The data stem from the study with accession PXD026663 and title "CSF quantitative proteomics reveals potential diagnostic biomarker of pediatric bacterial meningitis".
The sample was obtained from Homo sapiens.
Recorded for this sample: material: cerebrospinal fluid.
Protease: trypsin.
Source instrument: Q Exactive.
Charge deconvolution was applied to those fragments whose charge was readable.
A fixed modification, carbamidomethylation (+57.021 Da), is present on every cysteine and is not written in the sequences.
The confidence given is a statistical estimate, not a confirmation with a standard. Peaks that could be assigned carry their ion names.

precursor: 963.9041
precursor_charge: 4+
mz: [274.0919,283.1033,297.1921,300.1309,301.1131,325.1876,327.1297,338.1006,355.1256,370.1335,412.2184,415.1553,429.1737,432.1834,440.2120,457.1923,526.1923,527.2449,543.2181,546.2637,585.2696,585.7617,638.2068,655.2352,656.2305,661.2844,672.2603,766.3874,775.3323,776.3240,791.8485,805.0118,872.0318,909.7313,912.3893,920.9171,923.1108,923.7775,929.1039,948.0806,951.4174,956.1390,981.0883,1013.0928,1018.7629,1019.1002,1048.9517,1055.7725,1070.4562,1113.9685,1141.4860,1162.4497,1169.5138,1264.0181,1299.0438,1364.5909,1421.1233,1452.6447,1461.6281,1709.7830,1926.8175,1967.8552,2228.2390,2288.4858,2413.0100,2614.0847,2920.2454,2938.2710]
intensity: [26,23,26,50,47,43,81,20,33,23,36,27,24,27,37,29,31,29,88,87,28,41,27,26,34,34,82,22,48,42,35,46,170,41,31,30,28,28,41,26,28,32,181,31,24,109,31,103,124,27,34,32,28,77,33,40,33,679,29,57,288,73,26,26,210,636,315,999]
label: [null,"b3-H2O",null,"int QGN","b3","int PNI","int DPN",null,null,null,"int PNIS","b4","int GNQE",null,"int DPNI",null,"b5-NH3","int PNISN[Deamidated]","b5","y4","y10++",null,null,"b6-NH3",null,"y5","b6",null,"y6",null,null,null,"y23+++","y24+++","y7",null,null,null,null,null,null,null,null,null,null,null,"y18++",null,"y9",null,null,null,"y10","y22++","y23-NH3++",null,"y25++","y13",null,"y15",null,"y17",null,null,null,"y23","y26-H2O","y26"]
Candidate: DQGNQEQDPNISN[Deamidated]GEEEEEKEPGEVGTHNDNQER
Reliability: 70%
Other possibilities: another sequence or form 30%